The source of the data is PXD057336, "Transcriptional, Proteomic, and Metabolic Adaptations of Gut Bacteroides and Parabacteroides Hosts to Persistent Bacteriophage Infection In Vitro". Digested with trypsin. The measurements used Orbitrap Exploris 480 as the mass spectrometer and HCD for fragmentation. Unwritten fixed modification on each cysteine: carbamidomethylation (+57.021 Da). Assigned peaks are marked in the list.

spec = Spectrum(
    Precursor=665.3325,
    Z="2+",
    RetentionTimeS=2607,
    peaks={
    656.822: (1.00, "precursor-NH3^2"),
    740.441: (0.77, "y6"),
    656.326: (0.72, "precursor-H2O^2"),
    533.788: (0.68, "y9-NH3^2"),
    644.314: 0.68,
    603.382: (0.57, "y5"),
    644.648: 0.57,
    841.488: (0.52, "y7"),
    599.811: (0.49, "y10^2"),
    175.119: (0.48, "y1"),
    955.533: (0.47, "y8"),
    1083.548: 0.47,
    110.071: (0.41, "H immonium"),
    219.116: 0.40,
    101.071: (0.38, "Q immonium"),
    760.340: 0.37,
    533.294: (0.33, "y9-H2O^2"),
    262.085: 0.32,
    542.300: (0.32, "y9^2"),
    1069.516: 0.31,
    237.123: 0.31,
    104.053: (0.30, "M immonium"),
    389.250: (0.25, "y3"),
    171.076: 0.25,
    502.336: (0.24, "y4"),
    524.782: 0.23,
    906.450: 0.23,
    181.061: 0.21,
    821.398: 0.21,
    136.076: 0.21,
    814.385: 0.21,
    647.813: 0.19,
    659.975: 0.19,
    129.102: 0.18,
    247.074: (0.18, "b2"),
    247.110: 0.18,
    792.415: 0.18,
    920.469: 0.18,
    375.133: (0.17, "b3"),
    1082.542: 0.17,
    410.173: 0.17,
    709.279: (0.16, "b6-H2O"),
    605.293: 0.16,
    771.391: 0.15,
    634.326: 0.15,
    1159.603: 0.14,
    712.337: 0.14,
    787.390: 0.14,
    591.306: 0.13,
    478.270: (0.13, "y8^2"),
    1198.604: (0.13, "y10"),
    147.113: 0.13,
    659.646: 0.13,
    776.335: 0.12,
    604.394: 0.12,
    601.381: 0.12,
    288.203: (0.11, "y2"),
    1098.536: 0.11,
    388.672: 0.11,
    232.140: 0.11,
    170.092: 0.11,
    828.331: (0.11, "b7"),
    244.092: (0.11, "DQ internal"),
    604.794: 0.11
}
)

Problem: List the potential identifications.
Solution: MDQNTHTLTLR - near certain